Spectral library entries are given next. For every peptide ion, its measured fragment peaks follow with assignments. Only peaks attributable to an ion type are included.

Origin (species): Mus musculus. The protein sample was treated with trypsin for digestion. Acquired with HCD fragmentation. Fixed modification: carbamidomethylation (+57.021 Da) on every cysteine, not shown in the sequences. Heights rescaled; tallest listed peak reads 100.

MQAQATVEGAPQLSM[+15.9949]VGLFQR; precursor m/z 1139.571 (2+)
[
Masse 104.053, Int. 16 [immonium M]
Masse 175.119, Int. 18 [y1]
Masse 200.103, Int. 22 [internal QA]
Masse 243.080, Int. 4 [b2-NH3]
Masse 260.106, Int. 45 [b2]
Masse 271.140, Int. 12 [internal AQA]
Masse 303.177, Int. 9 [y2]
Masse 328.160, Int. 6 [internal QAQ]
Masse 331.143, Int. 36 [b3]
Masse 354.176, Int. 4 [internal GAPQ]
Masse 442.175, Int. 5 [b4-NH3]
Masse 450.246, Int. 12 [y3]
Masse 459.201, Int. 15 [b4]
Masse 513.209, Int. 4 [b5-NH3]
Masse 530.238, Int. 19 [b5]
Masse 613.277, Int. 18 [b6-H2O]
Masse 614.261, Int. 4 [b6-NH3]
Masse 620.351, Int. 30 [y5]
Masse 631.284, Int. 6 [b6]
Masse 646.347, Int. 5 [y11++]
Masse 712.344, Int. 18 [b7-H2O]
Masse 719.419, Int. 11 [y6]
Masse 841.390, Int. 6 [b8-H2O]
Masse 866.449, Int. 25 [y7]
Masse 889.489, Int. 13 [y8-CH4SO]
Masse 953.486, Int. 19 [y8]
Masse 1227.683, Int. 96 [y11-CH4SO]
Masse 1274.645, Int. 4 [y11-NH3]
Masse 1291.680, Int. 100 [y11]
Masse 1298.720, Int. 12 [y12-CH4SO]
Masse 1355.739, Int. 41 [y13-CH4SO]
Masse 1362.720, Int. 10 [y12]
Masse 1419.738, Int. 31 [y13]
Masse 1484.785, Int. 43 [y14-CH4SO]
Masse 1531.762, Int. 4 [y14-NH3]
Masse 1548.782, Int. 39 [y14]
Masse 1583.855, Int. 6 [y15-CH4SO]
Masse 1647.849, Int. 13 [y15]
Masse 1684.904, Int. 16 [y16-CH4SO]
Masse 1748.901, Int. 13 [y16]
Masse 1755.934, Int. 6 [y17-CH4SO]
Masse 1819.939, Int. 5 [y17]
]
Match probability: 99%

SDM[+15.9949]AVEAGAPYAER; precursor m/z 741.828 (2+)
[
Masse 175.119, Int. 20 [y1]
Masse 191.085, Int. 4 [internal M[+15.9949]A-CO]
Masse 203.067, Int. 5 [b2]
Masse 219.080, Int. 15 [internal M[+15.9949]A]
Masse 263.071, Int. 6 [internal DM[+15.9949]]
Masse 286.103, Int. 5 [b3-CH4SO]
Masse 318.147, Int. 4 [internal M[+15.9949]AV]
Masse 350.101, Int. 46 [b3]
Masse 403.129, Int. 12 [b4-H2O]
Masse 421.139, Int. 33 [b4]
Masse 492.213, Int. 7 [a5]
Masse 502.196, Int. 4 [b5-H2O]
Masse 520.211, Int. 5 [b5]
Masse 618.287, Int. 4 [y5-NH3]
Masse 635.314, Int. 32 [y5]
Masse 706.354, Int. 5 [y6]
Masse 763.373, Int. 63 [y7]
Masse 834.410, Int. 56 [y8]
Masse 945.438, Int. 5 [y9-H2O]
Masse 963.454, Int. 100 [y9]
Masse 1062.525, Int. 29 [y10]
Masse 1133.557, Int. 20 [y11]
]
Match probability: 99%

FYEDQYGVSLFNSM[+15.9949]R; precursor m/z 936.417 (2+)
[
Masse 101.071, Int. 7 [immonium Q]
Masse 120.081, Int. 38 [immonium F]
Masse 136.076, Int. 67 [immonium Y]
Masse 175.119, Int. 13 [y1]
Masse 244.093, Int. 19 [internal DQ]
Masse 265.118, Int. 7 [internal YE-CO]
Masse 283.144, Int. 87 [a2]
Masse 293.113, Int. 8 [internal YE]
Masse 311.139, Int. 44 [b2]
Masse 345.190, Int. 6 [y3-CH4SO]
Masse 355.125, Int. 15 [internal EDQ-H2O]
Masse 373.136, Int. 13 [internal EDQ]
Masse 407.157, Int. 7 [internal DQY]
Masse 408.140, Int. 8 [internal YED]
Masse 409.188, Int. 5 [y3]
Masse 440.182, Int. 15 [b3]
Masse 459.230, Int. 8 [y4-CH4SO]
Masse 523.228, Int. 9 [y4]
Masse 555.208, Int. 19 [b4]
Masse 606.299, Int. 17 [y5-CH4SO]
Masse 670.296, Int. 19 [y5]
Masse 683.264, Int. 6 [b5]
Masse 719.384, Int. 7 [y6-CH4SO]
Masse 783.382, Int. 8 [y6]
Masse 806.415, Int. 78 [y7-CH4SO]
Masse 870.415, Int. 57 [y7]
Masse 905.485, Int. 19 [y8-CH4SO]
Masse 962.506, Int. 100 [y9-CH4SO]
Masse 969.480, Int. 9 [y8]
Masse 1026.506, Int. 57 [y9]
Masse 1125.569, Int. 62 [y10-CH4SO]
Masse 1189.568, Int. 34 [y10]
Masse 1253.622, Int. 17 [y11-CH4SO]
Masse 1317.617, Int. 6 [y11]
Masse 1318.629, Int. 7 [y11 isotope]
Masse 1368.655, Int. 30 [y12-CH4SO]
Masse 1432.661, Int. 6 [y12]
Masse 1497.697, Int. 8 [y13-CH4SO]
Masse 1561.695, Int. 6 [y13]
]
Match probability: 99%

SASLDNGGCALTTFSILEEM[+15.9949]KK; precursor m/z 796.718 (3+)
[
Masse 102.056, Int. 10 [immonium E]
Masse 120.081, Int. 54 [immonium F]
Masse 129.102, Int. 36 [y1-H2O]
Masse 131.082, Int. 89 [a2]
Masse 159.077, Int. 96 [b2]
Masse 173.129, Int. 100 [internal SL-CO]
Masse 201.124, Int. 52 [internal SL]
Masse 228.098, Int. 84 [b3-H2O]
Masse 246.108, Int. 88 [b3]
Masse 275.208, Int. 10 [y2]
Masse 316.150, Int. 34 [internal SLD]
Masse 341.182, Int. 20 [b4-H2O]
Masse 346.118, Int. 10 [internal GGCA]
Masse 422.244, Int. 20 [y3]
Masse 456.210, Int. 10 [b5-H2O]
Masse 551.287, Int. 35 [y4]
Masse 616.331, Int. 12 [y5-CH4SO]
Masse 671.854, Int. 22 [y11++]
Masse 680.327, Int. 36 [y5]
Masse 728.390, Int. 9 [y12++]
Masse 729.413, Int. 29 [y6-CH4SO]
Masse 793.414, Int. 51 [y6]
Masse 842.502, Int. 11 [y7-CH4SO]
Masse 843.924, Int. 19 [y14++]
Masse 872.442, Int. 9 [y15++]
Masse 900.946, Int. 10 [y16++]
Masse 906.498, Int. 28 [y7]
Masse 929.533, Int. 12 [y8-CH4SO]
Masse 993.528, Int. 87 [y8]
Masse 1015.482, Int. 34 [y18++]
Masse 1076.599, Int. 25 [y9-CH4SO]
Masse 1140.595, Int. 54 [y9]
Masse 1177.647, Int. 49 [y10-CH4SO]
Masse 1241.644, Int. 70 [y10]
Masse 1278.700, Int. 55 [y11-CH4SO]
Masse 1342.691, Int. 97 [y11]
Masse 1391.780, Int. 11 [y12-CH4SO]
Masse 1455.778, Int. 22 [y12]
Masse 1456.786, Int. 22 [y12 isotope]
Masse 1526.817, Int. 13 [y13]
]
Match probability: 99%

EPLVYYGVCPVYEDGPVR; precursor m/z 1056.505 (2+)
[
Masse 136.076, Int. 9 [immonium Y]
Masse 175.119, Int. 10 [y1]
Masse 209.092, Int. 7 [b2-H2O]
Masse 211.145, Int. 13 [internal PL]
Masse 227.104, Int. 8 [b2]
Masse 310.213, Int. 13 [internal PLV]
Masse 322.177, Int. 7 [b3-H2O]
Masse 327.132, Int. 7 [internal YY]
Masse 340.187, Int. 11 [b3]
Masse 421.245, Int. 44 [b4-H2O]
Masse 428.262, Int. 100 [y4]
Masse 543.289, Int. 19 [y5]
Masse 584.308, Int. 12 [b5-H2O]
Masse 672.335, Int. 9 [y6]
Masse 835.399, Int. 8 [y7]
Masse 1031.518, Int. 46 [y9]
Masse 1191.543, Int. 51 [y10]
Masse 1290.614, Int. 13 [y11]
Masse 1347.639, Int. 50 [y12]
Masse 1510.703, Int. 51 [y13]
Masse 1673.773, Int. 52 [y14]
]
Match probability: 99%